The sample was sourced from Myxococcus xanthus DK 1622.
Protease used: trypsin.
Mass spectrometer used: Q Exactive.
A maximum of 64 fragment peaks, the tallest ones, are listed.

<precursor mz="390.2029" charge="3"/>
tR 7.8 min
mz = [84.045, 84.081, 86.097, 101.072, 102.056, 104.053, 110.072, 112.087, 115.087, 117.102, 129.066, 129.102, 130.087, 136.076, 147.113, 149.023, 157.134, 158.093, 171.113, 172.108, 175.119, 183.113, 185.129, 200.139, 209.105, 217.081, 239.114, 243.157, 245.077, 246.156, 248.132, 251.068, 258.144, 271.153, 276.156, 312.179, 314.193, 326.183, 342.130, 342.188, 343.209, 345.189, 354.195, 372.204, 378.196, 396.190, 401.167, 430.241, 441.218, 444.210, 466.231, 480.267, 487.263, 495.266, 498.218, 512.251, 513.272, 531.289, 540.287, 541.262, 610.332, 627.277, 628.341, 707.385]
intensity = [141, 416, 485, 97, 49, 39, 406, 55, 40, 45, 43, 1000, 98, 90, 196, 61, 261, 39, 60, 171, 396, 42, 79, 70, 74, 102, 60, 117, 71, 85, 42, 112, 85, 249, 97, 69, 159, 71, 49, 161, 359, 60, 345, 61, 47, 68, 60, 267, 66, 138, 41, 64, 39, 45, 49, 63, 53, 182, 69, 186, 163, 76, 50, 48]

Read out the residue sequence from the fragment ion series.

Charge 3+ and m/z 390.2029 put the neutral mass of the precursor at 1167.587 Da.

Beginning at water plus a proton (19.018), read the y ions from the C-terminus:
y1 175.119: +156.101 = R
y2 246.156: +71.037 = A
y3 343.209: +97.053 = P
y4 430.241: +87.032 = S
y5 531.289: +101.048 = T
y6 628.341: +97.052 = P
Gap between the last y ion and the whole peptide (MH+): 540.25 = an unassigned stretch

b ladder as read from the N-terminus, with a proton (1.007) as the base:
b2 200.139: +199.132 = tentatively A + K, order unknown
b4 444.210: +244.071 = tentatively D + E, or M(+15.99) + P, order unknown
b5 541.262: +97.052 = P

The steps fix <199.132><244.071>PPTSPAR, where a mass stands for residues that they leave open.

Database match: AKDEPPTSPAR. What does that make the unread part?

199.132 Da is AK, whose residues add up to 199.132.
244.071 Da is DE, whose residues add up to 244.070.
Its calculated mass is 1167.588 Da, and the precursor gives 1167.587.

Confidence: 95%
Ions assigned: 175.119: y1; 246.156: y2; 343.209: y3; 172.108: y3++; 430.241: y4; 531.289: y5; 628.341: y6; 200.139: b2; 444.210: b4; 541.262: b5; 158.093: y1-NH3; 326.183: y3-NH3; 610.332: y6-H2O; 707.385: y7-H2O; 354.195: y7-H2O++; 183.113: b2-NH3; 342.130: internal-DEP; 84.045: imm(E-H2O); 84.081: imm(K-NH3); 102.056: imm(E); 112.087: imm(R-NH3)